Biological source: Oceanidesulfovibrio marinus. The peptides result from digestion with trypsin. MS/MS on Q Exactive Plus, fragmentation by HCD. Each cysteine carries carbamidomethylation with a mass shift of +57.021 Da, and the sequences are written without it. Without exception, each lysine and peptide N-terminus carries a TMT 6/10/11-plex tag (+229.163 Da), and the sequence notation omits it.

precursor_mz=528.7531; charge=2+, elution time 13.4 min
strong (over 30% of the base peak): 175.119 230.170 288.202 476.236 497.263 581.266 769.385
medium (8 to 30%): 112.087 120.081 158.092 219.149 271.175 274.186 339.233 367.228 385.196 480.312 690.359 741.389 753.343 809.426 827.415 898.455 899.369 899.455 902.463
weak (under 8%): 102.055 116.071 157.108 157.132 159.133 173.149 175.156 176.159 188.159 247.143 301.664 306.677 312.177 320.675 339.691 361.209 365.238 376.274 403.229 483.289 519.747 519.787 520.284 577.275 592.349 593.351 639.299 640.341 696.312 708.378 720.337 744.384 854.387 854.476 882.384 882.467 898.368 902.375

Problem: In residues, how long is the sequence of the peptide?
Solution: Number of residues: 7.

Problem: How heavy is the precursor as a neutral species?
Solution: Mass (neutral) 1055.492 Da, computed as (m/z − 1.00728) × 2.

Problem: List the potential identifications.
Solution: MDYGGER
Match probability: 98%

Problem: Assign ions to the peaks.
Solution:
102.055  imm E
112.087  imm R-NH3
157.108  y1-H2O
158.092  y1-NH3
175.119  y1
230.170  intact tag
361.209  b1
476.236  b2
519.747  precursor-H2O²⁺
581.266  y5
639.299  b3
753.343  b5
854.387  a6
882.384  b6

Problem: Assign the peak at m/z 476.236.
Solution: The signal at m/z 476.236 is annotated b2: the first 2 residues (MD), charge 1+.